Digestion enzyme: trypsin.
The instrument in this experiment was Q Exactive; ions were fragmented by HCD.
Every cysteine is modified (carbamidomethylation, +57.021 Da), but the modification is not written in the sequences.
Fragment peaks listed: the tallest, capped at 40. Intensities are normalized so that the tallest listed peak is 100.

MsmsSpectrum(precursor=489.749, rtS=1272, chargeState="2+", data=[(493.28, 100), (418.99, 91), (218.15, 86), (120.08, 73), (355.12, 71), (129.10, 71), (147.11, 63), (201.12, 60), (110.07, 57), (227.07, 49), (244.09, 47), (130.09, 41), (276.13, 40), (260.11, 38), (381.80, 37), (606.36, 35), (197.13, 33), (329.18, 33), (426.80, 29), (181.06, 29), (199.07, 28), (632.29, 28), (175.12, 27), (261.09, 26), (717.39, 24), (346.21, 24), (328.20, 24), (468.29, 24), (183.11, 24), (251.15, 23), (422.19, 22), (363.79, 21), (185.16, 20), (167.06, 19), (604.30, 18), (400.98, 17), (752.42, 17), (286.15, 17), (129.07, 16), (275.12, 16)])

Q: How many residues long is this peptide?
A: A total of 8 residues.

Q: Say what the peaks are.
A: y1 (147.11), y2 (218.15), y3 (346.21), y4 (493.28), y5 (606.36), y1-H2O (129.10), y1-NH3 (130.09), y2-NH3 (201.12), y3-H2O (328.20), y3-NH3 (329.18), y6-NH3 (717.39), b2-H2O (227.07), b3-H2O (355.12), int. DQ (244.09), int. FQ (276.13), imm(F) (120.08)

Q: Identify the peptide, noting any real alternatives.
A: EDQIFQAK
Reliability: 99%
Not ruled out: none found

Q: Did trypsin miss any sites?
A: None present.

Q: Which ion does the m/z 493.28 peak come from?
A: m/z 493.28: y4, the last 4 residues (FQAK), charge 1+.

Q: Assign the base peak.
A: m/z 493.28 is labelled y4, which refers to the last 4 residues (FQAK), charge 1+.